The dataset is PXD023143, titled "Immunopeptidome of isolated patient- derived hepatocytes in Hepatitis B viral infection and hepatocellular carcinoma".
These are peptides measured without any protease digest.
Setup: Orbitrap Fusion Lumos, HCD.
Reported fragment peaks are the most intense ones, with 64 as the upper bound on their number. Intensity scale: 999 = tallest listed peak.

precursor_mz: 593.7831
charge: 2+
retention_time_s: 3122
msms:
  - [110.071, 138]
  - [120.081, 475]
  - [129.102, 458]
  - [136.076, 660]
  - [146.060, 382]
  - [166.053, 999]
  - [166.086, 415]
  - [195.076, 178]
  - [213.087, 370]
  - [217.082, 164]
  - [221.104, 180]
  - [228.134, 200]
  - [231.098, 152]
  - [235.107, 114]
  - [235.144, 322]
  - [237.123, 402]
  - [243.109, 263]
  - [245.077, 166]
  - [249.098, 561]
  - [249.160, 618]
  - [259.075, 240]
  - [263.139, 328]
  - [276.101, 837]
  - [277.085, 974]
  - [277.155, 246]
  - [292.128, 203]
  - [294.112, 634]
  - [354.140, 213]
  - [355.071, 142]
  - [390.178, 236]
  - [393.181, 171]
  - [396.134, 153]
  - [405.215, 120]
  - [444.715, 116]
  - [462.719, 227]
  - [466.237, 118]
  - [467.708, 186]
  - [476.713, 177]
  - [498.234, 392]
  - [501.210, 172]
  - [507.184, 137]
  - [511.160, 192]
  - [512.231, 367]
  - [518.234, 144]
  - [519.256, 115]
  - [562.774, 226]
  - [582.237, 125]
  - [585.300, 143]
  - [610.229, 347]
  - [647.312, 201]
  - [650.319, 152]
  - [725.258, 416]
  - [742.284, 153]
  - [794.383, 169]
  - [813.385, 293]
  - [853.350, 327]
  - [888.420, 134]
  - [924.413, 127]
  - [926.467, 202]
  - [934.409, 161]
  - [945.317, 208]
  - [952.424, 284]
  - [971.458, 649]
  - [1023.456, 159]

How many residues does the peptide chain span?
It contains 9 residues.

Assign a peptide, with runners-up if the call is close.
IYQNQFVQM(+15.99), almost certain, 99%

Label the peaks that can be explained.
166.053 = y1, 277.085 = y2-NH3, 276.101 = y2-H2O, 136.076 = imm Y, 294.112 = y2, 249.160 = a2, 120.081 = imm F, 277.155 = b2, 390.178 = NQF internal, 647.312 = b5, 393.181 = y3, 794.383 = b6, 518.234 = QNQF internal, 405.215 = b3, 519.256 = b4

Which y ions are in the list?
y1, y2 and y3.

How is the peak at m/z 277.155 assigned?
m/z 277.155 = b2; the first 2 residues (IY), charge 1+.

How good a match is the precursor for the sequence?
Calculated m/z 593.7817 implies an error of +2.4 ppm.